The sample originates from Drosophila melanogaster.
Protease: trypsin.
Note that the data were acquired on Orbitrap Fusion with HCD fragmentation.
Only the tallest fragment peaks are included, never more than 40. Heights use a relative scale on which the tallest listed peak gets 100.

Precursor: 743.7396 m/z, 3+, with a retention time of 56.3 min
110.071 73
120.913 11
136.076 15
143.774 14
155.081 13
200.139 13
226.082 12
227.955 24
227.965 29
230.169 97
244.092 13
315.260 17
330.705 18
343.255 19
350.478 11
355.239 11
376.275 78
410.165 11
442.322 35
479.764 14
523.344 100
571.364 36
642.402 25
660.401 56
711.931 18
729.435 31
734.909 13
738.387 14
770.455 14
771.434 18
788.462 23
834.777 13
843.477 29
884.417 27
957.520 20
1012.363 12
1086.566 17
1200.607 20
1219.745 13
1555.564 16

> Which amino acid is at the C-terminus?
Lysine (K)

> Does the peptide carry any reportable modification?
Yes. Modification entry: a TMT 6/10/11-plex tag on the N-terminus and a TMT 6/10/11-plex tag on K15.

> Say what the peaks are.
110.071 immonium H
226.082 internal-NE-H2O
230.169 tag ion
244.092 internal-NE
315.260 a1
330.705 y3++
343.255 b1
376.275 y1
442.322 b2
523.344 y2
571.364 b3
642.402 b4
660.401 y3
729.435 b5
770.455 y4-H2O
771.434 y4-NH3
788.462 y4
843.477 b6
957.520 b7
1086.566 b8
1200.607 b9

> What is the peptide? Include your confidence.
(+229.16)-IVEASNNENLQQHFK(+229.16) - confident

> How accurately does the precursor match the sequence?
The calculated m/z is 743.7391, so the error is +0.6 ppm.

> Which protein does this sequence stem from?
Protein diaphanous (dia, P48608), residues 331 to 345; number of other genes with the same peptide: 1.

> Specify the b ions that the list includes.
b1, b2, b3, b4, b5, b6, b7, b8 and b9.

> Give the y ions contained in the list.
y1, y2, y3 and y4.